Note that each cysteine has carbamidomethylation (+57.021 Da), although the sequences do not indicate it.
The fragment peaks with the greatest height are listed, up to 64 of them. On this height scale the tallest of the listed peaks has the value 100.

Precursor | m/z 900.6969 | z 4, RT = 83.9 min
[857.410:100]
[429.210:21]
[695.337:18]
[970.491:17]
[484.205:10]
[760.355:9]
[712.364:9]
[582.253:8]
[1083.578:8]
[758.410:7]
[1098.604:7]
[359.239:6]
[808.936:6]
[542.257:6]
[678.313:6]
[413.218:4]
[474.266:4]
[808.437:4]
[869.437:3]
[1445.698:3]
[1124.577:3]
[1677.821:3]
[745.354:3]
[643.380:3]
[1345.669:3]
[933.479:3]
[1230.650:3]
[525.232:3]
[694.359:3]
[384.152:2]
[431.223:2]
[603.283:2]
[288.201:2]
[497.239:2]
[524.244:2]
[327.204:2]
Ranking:
1. EANNLGIPVFSIVDTNSDPDGVDFIIPGNDDAIR | 90%
PTMs: none
Precursor error: +4.4 ppm
Cleavages seen: 11 of 33
Neutral mass: 3598.758 Da
Peak identities:
[857.410:100] (y8)
[429.210:21] (y8++)
[695.337:18] (b7-NH3)
[970.491:17] (y9)
[484.205:10] (internal-PDGVD)
[760.355:9] (y7)
[712.364:9] (b7)
[582.253:8] (b6-NH3)
[1083.578:8] (y10)
[758.410:7] (n/a)
[1098.604:7] (n/a)
[359.239:6] (y3)
[808.936:6] (n/a)
[542.257:6] (b5)
[678.313:6] (n/a)
[413.218:4] (n/a)
[474.266:4] (y4)
[808.437:4] (n/a)
[869.437:3] (n/a)
[1445.698:3] (n/a)
[1124.577:3] (b11-H2O)
[1677.821:3] (n/a)
[745.354:3] (n/a)
[643.380:3] (internal-PVFSIV)
[1345.669:3] (y12)
[933.479:3] (n/a)
[1230.650:3] (y11)
[525.232:3] (b5-NH3)
[694.359:3] (b7-H2O)
[384.152:2] (internal-PGND)
[431.223:2] (n/a)
[603.283:2] (n/a)
[288.201:2] (y2)
[497.239:2] (n/a)
[524.244:2] (b5-H2O)
[327.204:2] (n/a)

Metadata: Peptides were generated by digestion with trypsin. For these measurements the instrument was Q Exactive HF and fragmentation was done by HCD.